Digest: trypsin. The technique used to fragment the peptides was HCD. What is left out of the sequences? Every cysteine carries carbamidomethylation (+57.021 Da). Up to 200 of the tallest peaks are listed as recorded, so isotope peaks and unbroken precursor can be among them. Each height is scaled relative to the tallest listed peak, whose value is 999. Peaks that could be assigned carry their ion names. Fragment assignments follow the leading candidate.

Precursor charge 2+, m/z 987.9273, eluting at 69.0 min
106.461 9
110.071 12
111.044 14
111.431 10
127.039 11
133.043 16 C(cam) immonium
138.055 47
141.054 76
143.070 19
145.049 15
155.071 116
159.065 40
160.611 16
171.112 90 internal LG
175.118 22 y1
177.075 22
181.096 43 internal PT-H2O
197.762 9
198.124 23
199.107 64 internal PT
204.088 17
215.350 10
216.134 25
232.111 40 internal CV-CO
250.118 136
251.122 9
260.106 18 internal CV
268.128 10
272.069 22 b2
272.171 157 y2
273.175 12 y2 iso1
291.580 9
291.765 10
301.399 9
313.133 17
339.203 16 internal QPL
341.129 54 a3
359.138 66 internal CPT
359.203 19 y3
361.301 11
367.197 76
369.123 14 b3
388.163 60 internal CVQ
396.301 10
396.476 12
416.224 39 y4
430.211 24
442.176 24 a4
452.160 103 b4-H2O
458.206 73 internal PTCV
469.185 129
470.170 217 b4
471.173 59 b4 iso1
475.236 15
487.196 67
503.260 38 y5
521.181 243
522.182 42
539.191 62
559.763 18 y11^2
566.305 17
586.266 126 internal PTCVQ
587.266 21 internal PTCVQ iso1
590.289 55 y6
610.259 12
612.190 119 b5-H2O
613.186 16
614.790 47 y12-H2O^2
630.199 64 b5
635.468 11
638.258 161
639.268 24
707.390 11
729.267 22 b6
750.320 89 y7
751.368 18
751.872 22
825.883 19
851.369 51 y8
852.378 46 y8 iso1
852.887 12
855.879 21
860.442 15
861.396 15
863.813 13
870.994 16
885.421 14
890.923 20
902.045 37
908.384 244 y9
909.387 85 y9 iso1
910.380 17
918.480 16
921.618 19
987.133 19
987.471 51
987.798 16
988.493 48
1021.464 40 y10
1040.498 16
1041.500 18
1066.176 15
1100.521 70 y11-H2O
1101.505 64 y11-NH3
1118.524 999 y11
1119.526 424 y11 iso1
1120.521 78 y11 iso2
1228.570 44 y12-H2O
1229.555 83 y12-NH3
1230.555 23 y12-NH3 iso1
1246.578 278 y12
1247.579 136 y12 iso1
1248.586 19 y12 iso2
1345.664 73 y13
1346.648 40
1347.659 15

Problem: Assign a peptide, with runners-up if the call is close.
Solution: (-17.03)-QCPTCVQPLGTCSSGSPR
Assignment confidence: firm